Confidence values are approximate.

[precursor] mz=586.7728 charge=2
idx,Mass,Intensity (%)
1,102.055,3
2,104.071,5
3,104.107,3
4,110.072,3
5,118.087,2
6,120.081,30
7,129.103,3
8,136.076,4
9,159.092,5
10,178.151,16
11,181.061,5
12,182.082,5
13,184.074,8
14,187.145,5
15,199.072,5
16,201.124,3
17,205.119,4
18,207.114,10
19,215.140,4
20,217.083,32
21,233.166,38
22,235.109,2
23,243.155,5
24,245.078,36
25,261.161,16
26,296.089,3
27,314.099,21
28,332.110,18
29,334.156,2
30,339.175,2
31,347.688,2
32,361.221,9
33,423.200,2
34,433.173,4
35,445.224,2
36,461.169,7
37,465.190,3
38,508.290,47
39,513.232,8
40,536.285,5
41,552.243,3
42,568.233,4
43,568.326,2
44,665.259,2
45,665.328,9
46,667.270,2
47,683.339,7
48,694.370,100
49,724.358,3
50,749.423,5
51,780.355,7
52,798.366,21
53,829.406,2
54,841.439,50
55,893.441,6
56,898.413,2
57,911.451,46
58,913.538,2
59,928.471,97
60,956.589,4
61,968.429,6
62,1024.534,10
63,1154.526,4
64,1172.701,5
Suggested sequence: DESFWFRSV 99%
Modifications: none
Elemental formula: C55H73N13O16
Monoisotopic mass: 1171.5298 Da
Observed mass: 1171.531 Da
Residues the ladder does not order: D1-E2
Assignments:
y5	694.370
y7	928.471
y6	841.439
y4	508.290
y7-NH3	911.451
b2	245.078
a2	217.083
F immonium	120.081
b3-H2O	314.099
b3	332.110
internal SF-CO	207.114
y3	361.221
b4-H2O	461.169
b7	968.429
W immonium	159.092
y2	205.119
E immonium	102.055
internal SF	235.109
internal FW	334.156
y5++	347.688
y1	118.087
y5-NH3++	339.175
b5	665.259

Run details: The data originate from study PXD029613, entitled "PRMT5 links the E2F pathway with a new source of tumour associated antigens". This one is from Homo sapiens. The sample: strain: HCT116; material: colon cancer cells. The peptides were measured without protease digestion. The instrument used was Orbitrap Fusion Lumos.